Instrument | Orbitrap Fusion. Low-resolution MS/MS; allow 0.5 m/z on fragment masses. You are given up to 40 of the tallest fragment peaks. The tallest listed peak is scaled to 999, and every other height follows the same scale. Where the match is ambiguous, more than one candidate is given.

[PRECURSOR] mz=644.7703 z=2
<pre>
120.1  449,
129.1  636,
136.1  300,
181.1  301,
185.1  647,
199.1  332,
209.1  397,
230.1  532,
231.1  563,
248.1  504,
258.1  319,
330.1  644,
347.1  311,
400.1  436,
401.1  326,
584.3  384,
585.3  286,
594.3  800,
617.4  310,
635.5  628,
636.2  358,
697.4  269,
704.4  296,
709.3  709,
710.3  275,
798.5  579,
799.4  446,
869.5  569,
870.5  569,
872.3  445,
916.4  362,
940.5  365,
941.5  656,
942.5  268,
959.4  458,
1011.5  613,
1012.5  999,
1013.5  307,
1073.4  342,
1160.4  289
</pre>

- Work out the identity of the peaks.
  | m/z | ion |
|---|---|
| 185.1 | y1 |
| 594.3 | y4 |
| 709.3 | y5 |
| 872.3 | y6 |
| 959.4 | y7 |
| 1073.4 | y8 |
| 1160.4 | y9 |
| 330.1 | b3 |
| 199.1 | b2-17 |
| 400.1 | b4-17 |
| 635.5 | p-18(2+) |
| 120.1 | F immonium |
| 136.1 | Y immonium |
| 710.3 | y5+i |

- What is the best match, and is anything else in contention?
  QSNSYDMFMR(+10)
Match confidence: 0.99

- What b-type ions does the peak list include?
  b3.

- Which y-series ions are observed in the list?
  y1, y4, y5, y6, y7, y8 and y9.